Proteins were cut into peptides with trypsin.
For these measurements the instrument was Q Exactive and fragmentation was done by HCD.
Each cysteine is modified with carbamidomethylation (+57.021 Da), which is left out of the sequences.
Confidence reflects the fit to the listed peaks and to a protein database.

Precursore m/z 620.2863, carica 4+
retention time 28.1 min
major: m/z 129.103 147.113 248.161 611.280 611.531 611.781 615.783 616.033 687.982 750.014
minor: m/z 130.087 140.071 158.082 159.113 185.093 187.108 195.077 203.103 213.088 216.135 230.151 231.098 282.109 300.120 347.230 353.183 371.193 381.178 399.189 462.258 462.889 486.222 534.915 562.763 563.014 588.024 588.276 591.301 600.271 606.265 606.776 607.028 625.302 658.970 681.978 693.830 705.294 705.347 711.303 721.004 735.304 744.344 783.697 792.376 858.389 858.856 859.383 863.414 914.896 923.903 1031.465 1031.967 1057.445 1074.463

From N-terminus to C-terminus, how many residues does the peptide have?
The peptide is 22 residues long.

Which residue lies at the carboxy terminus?
Lysine (K)

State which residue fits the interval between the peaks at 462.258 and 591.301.
Observed difference: 129.043. Matching residue: glutamate (E). Residue mass: 129.043.

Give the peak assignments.
prec-NH3⁴⁺	616.03
prec-H2O⁴⁺	615.78
y1-H2O	129.10
y18³⁺	687.98
y20³⁺	750.01
y1	147.11
y2	248.16
int. SV-CO	159.11
a2	203.10
y1-NH3	130.09
y16²⁺	923.90
y12³⁺	462.89
y7	792.38
b2-H2O	213.09
y12²⁺	693.83
y3	347.23
y8	863.41
int. SK	216.14
y15²⁺	859.38
y18²⁺ isotope	1031.97
y14³⁺	534.92
y20⁴⁺ isotope	563.01
b2	231.10
y21⁴⁺ isotope	588.28
y19³⁺	721.00
b3-H2O	300.12
y20⁴⁺	562.76
y17³⁺	658.97
y4	462.26
b7-NH3	744.34
int. SV	187.11
y18²⁺	1031.47
b8-H2O	858.39
y21⁴⁺	588.02
y5	591.30
y16-H2O²⁺	914.90
y6	705.35
y11²⁺	625.30
y21³⁺	783.70
b10-H2O	1074.46
b4-H2O	399.19
y2-H2O	230.15
b19-H2O²⁺	1057.45
b13-H2O²⁺	735.30
b11-H2O²⁺	606.27
b19³⁺	711.30
b5-H2O	486.22

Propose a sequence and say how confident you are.
ETSVSKEDTDHEEKASNEDVTK, 99%